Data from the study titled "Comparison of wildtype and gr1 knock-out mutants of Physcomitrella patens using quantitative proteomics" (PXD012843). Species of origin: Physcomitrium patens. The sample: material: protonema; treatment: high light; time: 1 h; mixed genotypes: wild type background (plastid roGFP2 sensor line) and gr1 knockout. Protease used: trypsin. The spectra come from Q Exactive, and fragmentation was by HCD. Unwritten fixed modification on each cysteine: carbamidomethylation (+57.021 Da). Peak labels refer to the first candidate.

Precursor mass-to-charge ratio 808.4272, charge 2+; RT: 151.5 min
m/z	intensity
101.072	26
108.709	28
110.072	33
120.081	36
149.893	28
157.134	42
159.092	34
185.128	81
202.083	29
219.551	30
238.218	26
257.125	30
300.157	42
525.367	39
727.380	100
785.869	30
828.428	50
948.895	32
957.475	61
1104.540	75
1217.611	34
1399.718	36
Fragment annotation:
ion	m/z
imm(F)	120.081
a2	157.134
b2	185.128
y6	727.380
y7	828.428
y8	957.475
y9	1104.540
y10	1217.611
Peptide matches:
- ALVDLFETPQNNVR [probable, 90%]
PTMs: none; Calculated monoisotopic mass: 1614.8366 Da; Precursor mass error: +2.0 ppm; Bond coverage: 6 of 13; Protein match: Inositol-pentakisphosphate 2-kinase (LOC112287501, A0A2K1LB59); Protein's organism: Physcomitrium patens; Precursor neutral mass: 1614.840 Da